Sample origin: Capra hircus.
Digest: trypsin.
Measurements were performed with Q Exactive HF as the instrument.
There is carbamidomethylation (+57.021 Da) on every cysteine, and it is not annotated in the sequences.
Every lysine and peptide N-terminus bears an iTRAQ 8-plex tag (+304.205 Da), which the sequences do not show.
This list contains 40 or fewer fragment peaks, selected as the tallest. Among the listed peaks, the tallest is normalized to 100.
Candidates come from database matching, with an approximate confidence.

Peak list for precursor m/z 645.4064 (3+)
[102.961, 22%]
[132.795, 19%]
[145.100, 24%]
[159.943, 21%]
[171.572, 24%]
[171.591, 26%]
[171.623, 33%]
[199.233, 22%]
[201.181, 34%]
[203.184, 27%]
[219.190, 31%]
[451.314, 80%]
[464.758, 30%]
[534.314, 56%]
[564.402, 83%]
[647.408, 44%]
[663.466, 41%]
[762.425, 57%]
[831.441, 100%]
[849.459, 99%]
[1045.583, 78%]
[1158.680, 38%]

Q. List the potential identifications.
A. SAALDSPVLLVIK, near certain, 99%

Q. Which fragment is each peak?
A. 451.314 -> y1, 564.402 -> y2, 663.466 -> y3, 534.314 -> b3, 647.408 -> b4, 762.425 -> b5, 849.459 -> b6, 1045.583 -> b8, 1158.680 -> b9, 831.441 -> b6-H2O

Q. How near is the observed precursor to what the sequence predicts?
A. The theoretical value, m/z 645.4097, yields a relative error of -5.1 ppm.